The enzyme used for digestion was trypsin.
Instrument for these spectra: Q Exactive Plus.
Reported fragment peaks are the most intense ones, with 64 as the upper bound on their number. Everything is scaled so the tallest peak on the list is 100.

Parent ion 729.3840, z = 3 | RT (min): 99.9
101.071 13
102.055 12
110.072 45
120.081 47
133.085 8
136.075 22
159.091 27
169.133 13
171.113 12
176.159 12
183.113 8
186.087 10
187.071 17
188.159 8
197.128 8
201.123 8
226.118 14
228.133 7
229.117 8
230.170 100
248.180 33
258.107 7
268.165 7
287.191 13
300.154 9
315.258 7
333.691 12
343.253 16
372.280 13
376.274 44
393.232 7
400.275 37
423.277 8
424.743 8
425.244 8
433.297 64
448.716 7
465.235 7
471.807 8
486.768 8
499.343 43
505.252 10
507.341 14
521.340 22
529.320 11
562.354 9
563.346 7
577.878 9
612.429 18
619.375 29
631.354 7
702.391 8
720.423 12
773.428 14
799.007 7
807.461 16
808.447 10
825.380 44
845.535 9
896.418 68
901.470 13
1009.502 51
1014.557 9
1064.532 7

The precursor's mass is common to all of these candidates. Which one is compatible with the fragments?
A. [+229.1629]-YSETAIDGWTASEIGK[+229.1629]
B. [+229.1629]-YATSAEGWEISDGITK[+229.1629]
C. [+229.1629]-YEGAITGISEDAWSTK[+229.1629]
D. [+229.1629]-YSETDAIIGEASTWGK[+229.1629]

The answer is [+229.1629]-YSETDAIIGEASTWGK[+229.1629], option D.

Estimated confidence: 99%
Matched peaks:
m/z 102.055: Imm-E
m/z 136.075: Imm-Y
m/z 159.091: Imm-W
m/z 230.170: cleaved tag
m/z 258.107: int. GEA
m/z 300.154: int. DAI
m/z 376.274: y1
m/z 393.232: b1
m/z 433.297: y2
m/z 619.375: y3
m/z 720.423: y4
m/z 807.461: y5
m/z 825.380: b5
m/z 896.418: b6
m/z 1009.502: b7